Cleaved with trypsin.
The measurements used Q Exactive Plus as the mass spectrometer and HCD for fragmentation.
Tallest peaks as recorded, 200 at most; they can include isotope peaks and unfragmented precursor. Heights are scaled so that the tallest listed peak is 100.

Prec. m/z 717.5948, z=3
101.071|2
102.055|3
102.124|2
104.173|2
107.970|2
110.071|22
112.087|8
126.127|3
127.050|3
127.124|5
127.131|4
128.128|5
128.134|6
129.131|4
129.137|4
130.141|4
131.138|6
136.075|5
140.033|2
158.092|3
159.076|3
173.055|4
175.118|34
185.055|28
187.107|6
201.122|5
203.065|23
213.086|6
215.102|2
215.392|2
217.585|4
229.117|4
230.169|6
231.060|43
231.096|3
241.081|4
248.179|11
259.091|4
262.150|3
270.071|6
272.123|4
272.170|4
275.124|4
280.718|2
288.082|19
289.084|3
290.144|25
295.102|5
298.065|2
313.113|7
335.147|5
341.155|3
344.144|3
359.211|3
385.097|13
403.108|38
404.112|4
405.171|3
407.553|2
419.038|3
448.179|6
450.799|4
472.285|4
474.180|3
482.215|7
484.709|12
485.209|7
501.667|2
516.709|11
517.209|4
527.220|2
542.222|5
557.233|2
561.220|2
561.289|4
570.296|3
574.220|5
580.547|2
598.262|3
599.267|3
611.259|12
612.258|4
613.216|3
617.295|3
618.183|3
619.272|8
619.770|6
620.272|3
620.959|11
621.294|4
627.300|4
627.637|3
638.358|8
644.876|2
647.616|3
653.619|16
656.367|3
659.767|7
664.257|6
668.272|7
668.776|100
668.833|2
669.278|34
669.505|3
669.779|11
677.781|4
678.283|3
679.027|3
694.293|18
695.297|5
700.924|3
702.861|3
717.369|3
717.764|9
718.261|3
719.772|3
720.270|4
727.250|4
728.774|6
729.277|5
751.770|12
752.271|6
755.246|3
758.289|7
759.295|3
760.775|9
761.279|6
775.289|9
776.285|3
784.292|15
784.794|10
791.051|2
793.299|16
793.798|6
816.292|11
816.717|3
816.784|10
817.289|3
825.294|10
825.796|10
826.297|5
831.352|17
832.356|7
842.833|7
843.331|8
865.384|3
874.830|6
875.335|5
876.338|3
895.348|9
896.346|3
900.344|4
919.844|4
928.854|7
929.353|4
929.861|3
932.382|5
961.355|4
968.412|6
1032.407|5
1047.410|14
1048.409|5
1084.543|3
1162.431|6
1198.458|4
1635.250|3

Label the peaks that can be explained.
175.118	y1
335.147	y2
482.215	y3
611.259	y4
758.289	y5
895.348	y6
448.179	y6^2+
1032.407	y7
516.709	y7^2+
574.220	y8^2+
760.775	y11^2+
825.294	y12^2+
874.830	y13^2+
231.060	b2
288.082	b3
403.108	b4
158.092	y1-NH3
694.293	y5-CH4SO
831.352	y6-CH4SO
968.412	y7-CH4SO
484.709	y7-CH4SO^2+
542.222	y8-CH4SO^2+
1198.458	y9-CH4SO
728.774	y11-CH4SO^2+
751.770	y11-H2O^2+
793.299	y12-CH4SO^2+
816.292	y12-H2O^2+
816.784	y12-NH3^2+
842.833	y13-CH4SO^2+
270.071	b3-H2O
385.097	b4-H2O
203.065	a2
272.123	GDV internal
344.144	DVE internal
102.055	immonium E
110.071	immonium H
112.087	immonium R-NH3
126.127	tag reporter
127.124	tag reporter
127.131	tag reporter
128.128	tag reporter
128.134	tag reporter
129.131	tag reporter
129.137	tag reporter
130.141	tag reporter
131.138	tag reporter
289.084	b3 isotope
404.112	b4 isotope
485.209	y7-CH4SO^2+ isotope
517.209	y7^2+ isotope
612.258	y4 isotope
695.297	y5-CH4SO isotope
729.277	y11-CH4SO^2+ isotope
752.271	y11-H2O^2+ isotope
759.295	y5 isotope
761.279	y11^2+ isotope
793.798	y12-CH4SO^2+ isotope
817.289	y12-NH3^2+ isotope
825.796	y12^2+ isotope
826.297	y12^2+ 2nd isotope
832.356	y6-CH4SO isotope
843.331	y13-CH4SO^2+ isotope
875.335	y13^2+ isotope
896.346	y6 isotope

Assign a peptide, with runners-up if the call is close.
DDGDVEEEDDHHM(ox)EFC(cam)R (very high, 99%)

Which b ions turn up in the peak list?
b2, b3 and b4.